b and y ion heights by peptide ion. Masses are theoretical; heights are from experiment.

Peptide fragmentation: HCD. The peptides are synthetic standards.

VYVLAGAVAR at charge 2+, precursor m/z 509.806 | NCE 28
175.1190 (244) <y1>
246.1561 (223) <y2>
263.1390 (10000) <b2>
272.6637 (62) <y6^2>
329.2057 (244) <y7^2>
345.2245 (346) <y3>
362.2074 (4087) <b3>
378.7400 (382) <y8^2>
416.2616 (531) <y4>
460.2716 (142) <y9^2>
473.2831 (5654) <y5>
475.2915 (494) <b4>
544.3202 (7627) <y6>
546.3286 (274) <b5>
603.3501 (53) <b6>
657.4042 (7822) <y7>
674.3872 (42) <b7>
756.4727 (7124) <y8>
919.5359 (726) <y9>

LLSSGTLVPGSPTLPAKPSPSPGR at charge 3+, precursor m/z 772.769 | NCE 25
175.1190 (15) <y1>
227.1754 (719) <b2>
314.2074 (253) <b3>
329.1932 (26) <y3>
349.1850 (16) <y7^2>
401.2395 (58) <b4>
413.2325 (39) <y8^2>
458.2609 (189) <b5>
497.2774 (198) <y10^2>
513.2780 (46) <y5>
553.8195 (20) <y11^2>
559.3086 (246) <b6>
600.3100 (16) <y6>
604.3433 (16) <y12^2>
652.8697 (331) <y13^2>
672.3926 (328) <b7>
696.3857 (110) <y14^2>
697.3628 (468) <y7>
724.8964 (178) <y15^2>
771.4611 (601) <b8>
773.4229 (10000) <y16^2>
822.9570 (1801) <y17^2>
825.4577 (33) <y8>
868.5139 (15) <b9>
879.4991 (526) <y18^2>
896.4948 (10) <y9>
930.0229 (255) <y19^2>
958.5336 (300) <y20^2>
993.5476 (333) <y10>
994.5568 (146) <b21^2>
1002.0496 (224) <y21^2>
1012.5673 (18) <b11>
1045.5657 (674) <y22^2>
1102.1077 (16) <y23^2>
1106.6317 (10) <y11>
1304.7321 (61) <y13>
1323.7518 (16) <b14>
1545.8384 (151) <y16>

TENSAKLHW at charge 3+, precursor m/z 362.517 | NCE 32
205.0972 (4763) <y1>
231.0975 (1641) <b2>
292.1712 (327) <y4^2>
327.6897 (794) <y5^2>
342.1561 (10000) <y2>
371.2057 (2167) <y6^2>
428.2272 (1453) <y7^2>
455.2401 (3481) <y3>
492.7485 (628) <y8^2>
583.3351 (3035) <y4>
654.3722 (2698) <y5>
741.4042 (2937) <y6>
744.3887 (309) <b7>
855.4471 (351) <y7>

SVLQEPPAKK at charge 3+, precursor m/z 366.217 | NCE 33
147.1128 (3701) <y1>
187.1077 (2201) <b2>
270.6788 (1411) <y5^2>
275.2078 (1832) <y2>
300.1918 (269) <b3>
346.2449 (814) <y3>
443.2976 (4797) <y4>
540.3504 (10000) <y5>
669.3930 (971) <y6>
797.4516 (334) <y7>

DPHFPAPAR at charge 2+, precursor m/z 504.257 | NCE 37
175.1190 (1537) <y1>
213.0870 (91) <b2>
256.1530 (147) <y5^2>
329.6872 (110) <y6^2>
343.2088 (462) <y3>
350.1459 (1368) <b3>
398.2166 (633) <y7^2>
414.2459 (349) <y4>
446.7430 (400) <y8^2>
497.2143 (109) <b4>
511.2987 (10000) <y5>
658.3671 (3799) <y6>
795.4260 (571) <y7>

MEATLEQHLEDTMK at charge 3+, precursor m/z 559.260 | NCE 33
147.1128 (5264) <y1>
261.0904 (10000) <b2>
278.1533 (2108) <y2>
332.1275 (1733) <b3>
379.2010 (4358) <y3>
433.1751 (203) <b4>
437.2104 (1068) <y7^2>
470.7133 (114) <b8^2>
494.2279 (2097) <y4>
501.2397 (800) <y8^2>
527.2553 (189) <b9^2>
565.7610 (2223) <y9^2>
591.7766 (119) <b10^2>
622.3030 (4270) <y10^2>
623.2705 (3499) <y5>
672.8268 (4380) <y11^2>
708.3454 (8960) <y12^2>
736.3546 (3792) <y6>
772.8667 (3359) <y13^2>
873.4135 (4973) <y7>
1001.4720 (2103) <y8>
1130.5146 (2443) <y9>
1243.5988 (909) <y10>
1344.6464 (310) <y11>

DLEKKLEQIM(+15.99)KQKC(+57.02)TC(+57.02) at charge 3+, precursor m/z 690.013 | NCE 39
179.0485 (10000) <y1>
229.1183 (3398) <b2>
280.0962 (2773) <y2>
358.1609 (678) <b3>
412.6913 (299) <y6^2>
428.7424 (186) <b7^2>
440.1268 (1055) <y3>
486.2558 (260) <b4>
492.7717 (165) <b8^2>
549.3137 (120) <b9^2>
568.2218 (1664) <y4>
614.3508 (521) <b5>
696.2803 (523) <y5>
727.4349 (517) <b6>
750.9081 (120) <b12^2>
824.3753 (856) <y6>
856.4775 (450) <b7>
971.4107 (229) <y7>
984.5360 (407) <b8>
1084.4948 (141) <y8>
1097.6201 (188) <b9>

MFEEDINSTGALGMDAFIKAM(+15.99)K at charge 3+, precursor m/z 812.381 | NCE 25
147.1128 (577) <y1>
279.1162 (4675) <b2>
365.1853 (667) <y3>
408.1588 (2037) <b3>
412.7386 (348) <y7^2>
493.2803 (876) <y4>
537.2014 (782) <b4>
606.3643 (378) <y5>
620.8251 (481) <y11^2>
652.2283 (1669) <b5>
656.3436 (410) <y12^2>
684.8544 (911) <y13^2>
735.3782 (1774) <y14^2>
753.4327 (535) <y6>
765.3124 (781) <b6>
778.8942 (2064) <y15^2>
824.4698 (797) <y7>
835.9156 (5640) <y16^2>
892.4577 (2698) <y17^2>
939.4968 (970) <y8>
949.9712 (5396) <y18^2>
1014.4924 (5220) <y19^2>
1079.0138 (10000) <y20^2>
1127.5587 (1903) <y10>
1152.5480 (2505) <y21^2>
1240.6428 (653) <y11>
1368.7014 (478) <y13>